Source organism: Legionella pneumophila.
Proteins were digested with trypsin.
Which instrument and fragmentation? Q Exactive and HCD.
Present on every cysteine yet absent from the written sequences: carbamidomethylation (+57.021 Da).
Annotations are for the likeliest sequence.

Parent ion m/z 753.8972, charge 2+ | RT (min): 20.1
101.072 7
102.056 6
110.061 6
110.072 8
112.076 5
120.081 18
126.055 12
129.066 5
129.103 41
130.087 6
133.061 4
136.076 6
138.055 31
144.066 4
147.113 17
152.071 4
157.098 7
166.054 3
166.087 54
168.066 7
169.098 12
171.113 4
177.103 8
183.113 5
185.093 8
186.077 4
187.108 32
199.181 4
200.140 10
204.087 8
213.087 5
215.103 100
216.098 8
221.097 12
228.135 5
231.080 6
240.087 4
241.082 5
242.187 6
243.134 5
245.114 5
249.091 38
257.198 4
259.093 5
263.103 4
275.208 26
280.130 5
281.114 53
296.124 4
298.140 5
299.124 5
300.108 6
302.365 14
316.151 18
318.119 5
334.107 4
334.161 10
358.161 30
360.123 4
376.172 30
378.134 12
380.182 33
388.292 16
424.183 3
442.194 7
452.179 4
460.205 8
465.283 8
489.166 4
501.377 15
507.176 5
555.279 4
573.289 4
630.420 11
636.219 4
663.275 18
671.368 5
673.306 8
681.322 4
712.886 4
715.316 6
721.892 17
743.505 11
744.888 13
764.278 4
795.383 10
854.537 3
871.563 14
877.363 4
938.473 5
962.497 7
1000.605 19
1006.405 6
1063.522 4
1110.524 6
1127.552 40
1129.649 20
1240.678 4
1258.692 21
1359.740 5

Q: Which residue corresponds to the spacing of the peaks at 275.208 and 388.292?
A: The gap amounts to 113.084; the matching residue is leucine or isoleucine (L/I) at residue mass 113.084.

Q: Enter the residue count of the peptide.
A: The peptide has 12 residues.

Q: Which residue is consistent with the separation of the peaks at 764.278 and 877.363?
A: Observed difference: 113.085. Matching residue: leucine or isoleucine (L/I). Residue mass: 113.084.

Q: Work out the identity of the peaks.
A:
* 101.072 = imm Q
* 102.056 = imm E
* 129.103 = y1-H2O
* 130.087 = y1-NH3
* 147.113 = y1
* 185.093 = b2-CH4SO
* 221.097 = a2
* 231.080 = b2-H2O
* 249.091 = b2
* 257.198 = y2-H2O
* 275.208 = y2
* 360.123 = b3-H2O
* 378.134 = b3
* 388.292 = y3
* 489.166 = b4-H2O
* 501.377 = y4
* 507.176 = b4
* 630.420 = y5
* 636.219 = b5
* 671.368 = y11-H2O++
* 721.892 = prec-CH4SO++
* 743.505 = y6
* 744.888 = prec-H2O++
* 764.278 = b6
* 854.537 = y7-NH3
* 871.563 = y7
* 877.363 = b7
* 1000.605 = y8
* 1006.405 = b8
* 1129.649 = y9
* 1240.678 = y10-H2O
* 1258.692 = y10
* 1359.740 = y11

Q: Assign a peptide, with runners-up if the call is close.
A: {"M(ox)TEEEQLEIIKK": "very likely"}

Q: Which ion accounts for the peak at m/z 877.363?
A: m/z 877.363 = b7; the first 7 residues (MTEEEQL), charge 1+.